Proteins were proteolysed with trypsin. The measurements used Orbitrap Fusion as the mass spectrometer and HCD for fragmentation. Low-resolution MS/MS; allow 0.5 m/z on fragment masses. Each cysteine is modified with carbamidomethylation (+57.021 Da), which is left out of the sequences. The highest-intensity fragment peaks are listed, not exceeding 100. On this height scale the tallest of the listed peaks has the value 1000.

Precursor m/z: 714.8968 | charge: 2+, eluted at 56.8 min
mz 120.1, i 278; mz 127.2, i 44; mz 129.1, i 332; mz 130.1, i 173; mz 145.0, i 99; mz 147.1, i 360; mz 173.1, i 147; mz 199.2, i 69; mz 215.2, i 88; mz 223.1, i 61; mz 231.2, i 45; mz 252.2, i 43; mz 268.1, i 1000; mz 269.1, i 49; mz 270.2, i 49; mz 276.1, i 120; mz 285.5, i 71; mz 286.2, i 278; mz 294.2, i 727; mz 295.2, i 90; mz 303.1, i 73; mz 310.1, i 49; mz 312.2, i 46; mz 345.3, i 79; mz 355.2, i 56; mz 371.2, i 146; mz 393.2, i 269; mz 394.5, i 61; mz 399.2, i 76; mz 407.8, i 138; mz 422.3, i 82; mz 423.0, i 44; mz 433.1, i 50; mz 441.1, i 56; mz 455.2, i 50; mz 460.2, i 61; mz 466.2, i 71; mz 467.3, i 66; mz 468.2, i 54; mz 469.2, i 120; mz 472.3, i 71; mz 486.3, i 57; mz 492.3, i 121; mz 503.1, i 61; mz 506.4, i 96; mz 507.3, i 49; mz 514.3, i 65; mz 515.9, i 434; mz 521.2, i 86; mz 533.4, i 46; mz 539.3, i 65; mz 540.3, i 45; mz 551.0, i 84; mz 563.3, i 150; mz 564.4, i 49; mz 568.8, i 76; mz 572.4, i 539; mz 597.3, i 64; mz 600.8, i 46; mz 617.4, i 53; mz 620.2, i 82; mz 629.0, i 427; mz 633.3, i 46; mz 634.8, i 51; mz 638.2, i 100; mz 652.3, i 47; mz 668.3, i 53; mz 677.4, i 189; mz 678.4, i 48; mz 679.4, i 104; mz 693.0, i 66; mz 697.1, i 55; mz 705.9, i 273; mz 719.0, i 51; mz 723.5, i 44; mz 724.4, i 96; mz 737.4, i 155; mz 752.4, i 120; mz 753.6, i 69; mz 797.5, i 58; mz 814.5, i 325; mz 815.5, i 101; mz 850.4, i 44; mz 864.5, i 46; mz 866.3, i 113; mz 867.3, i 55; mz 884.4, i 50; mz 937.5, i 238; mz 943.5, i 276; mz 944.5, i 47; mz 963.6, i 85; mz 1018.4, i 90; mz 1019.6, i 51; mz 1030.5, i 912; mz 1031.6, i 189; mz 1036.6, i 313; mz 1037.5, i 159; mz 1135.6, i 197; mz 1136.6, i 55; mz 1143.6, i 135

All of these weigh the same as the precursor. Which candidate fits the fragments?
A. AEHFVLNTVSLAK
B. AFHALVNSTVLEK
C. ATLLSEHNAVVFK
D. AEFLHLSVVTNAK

C, ATLLSEHNAVVFK.

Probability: 0.99
Peak identities: 120.1 [imm. F] | 129.1 [y1-H2O] | 147.1 [y1] | 173.1 [b2] | 268.1 [b3-H2O] | 276.1 [y2-H2O] | 286.2 [b3] | 294.2 [y2] | 371.2 [a4] | 393.2 [y3] | 399.2 [b4] | 407.8 [y7++] | 472.3 [y8++] | 486.3 [b5] | 492.3 [y4] | 515.9 [y9++] | 563.3 [y5] | 564.4 [y5 M+1] | 572.4 [y10++] | 597.3 [b6-H2O] | 629.0 [y11++] | 677.4 [y6] | 678.4 [y6 M+1] | 679.4 [y12++] | 705.9 [precursor-H2O++] | 724.4 [a7] | 752.4 [b7] | 797.5 [y7-NH3] | 814.5 [y7] | 815.5 [y7 M+1] | 866.3 [b8] | 867.3 [b8 M+1] | 937.5 [b9] | 943.5 [y8] | 944.5 [y8 M+1] | 1018.4 [b10-H2O] | 1030.5 [y9] | 1031.6 [y9 M+1] | 1036.6 [b10] | 1037.5 [b10 M+1] | 1135.6 [b11] | 1136.6 [b11 M+1] | 1143.6 [y10]